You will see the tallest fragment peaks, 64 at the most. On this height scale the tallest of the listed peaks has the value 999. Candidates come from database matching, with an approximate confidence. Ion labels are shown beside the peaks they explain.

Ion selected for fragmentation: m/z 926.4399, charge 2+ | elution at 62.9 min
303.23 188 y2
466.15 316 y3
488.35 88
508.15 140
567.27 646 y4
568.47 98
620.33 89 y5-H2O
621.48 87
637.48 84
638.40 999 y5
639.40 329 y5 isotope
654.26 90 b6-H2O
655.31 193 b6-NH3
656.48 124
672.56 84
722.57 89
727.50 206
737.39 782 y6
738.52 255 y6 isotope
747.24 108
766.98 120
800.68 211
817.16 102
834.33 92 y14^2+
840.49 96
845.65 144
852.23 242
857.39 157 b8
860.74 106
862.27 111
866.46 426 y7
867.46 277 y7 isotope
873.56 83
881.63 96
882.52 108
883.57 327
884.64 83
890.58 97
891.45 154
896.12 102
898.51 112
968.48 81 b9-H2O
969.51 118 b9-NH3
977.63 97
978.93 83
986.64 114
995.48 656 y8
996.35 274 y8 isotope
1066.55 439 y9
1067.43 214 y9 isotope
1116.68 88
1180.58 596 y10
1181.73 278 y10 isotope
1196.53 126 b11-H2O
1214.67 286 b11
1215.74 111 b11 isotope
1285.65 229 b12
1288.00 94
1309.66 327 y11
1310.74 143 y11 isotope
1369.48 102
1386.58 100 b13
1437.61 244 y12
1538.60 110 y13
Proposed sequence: IAETQENAEEVATYQR
Match probability: 99%
Also possible: none
Calculated mass: 1850.8646 Da
Mass error: +0.3 ppm
Matched intensity: 70%
Precursor neutral mass: 1850.865 Da
Order not fixed by the main ion series: I1-A2, Q15-R16

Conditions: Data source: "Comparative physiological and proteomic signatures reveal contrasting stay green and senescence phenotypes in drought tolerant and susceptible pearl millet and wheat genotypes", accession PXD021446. The study's record names Triticum aestivum and [Pennisetum] glaucum subsp. monodii. Comparative physiological and proteomic study of drought stress responses in drought-tolerant and susceptible genotypes of pearl millet (843-22B, ICTP8203) and wheat (White Fife, TRI 5630). Roots, leaves and seeds were collected from well-watered control and drought-stressed plants with four biological replicates per condition to define stay-green and senescence proteome signatures. Sample details: extract: total protein, SDS-PAGE pre-fractionated, in-gel tryptic digest. Cleaved with trypsin. Recorded with CID fragmentation (instrument: LTQ Orbitrap Elite). Fragment masses are of low resolution, good to about 0.5 m/z.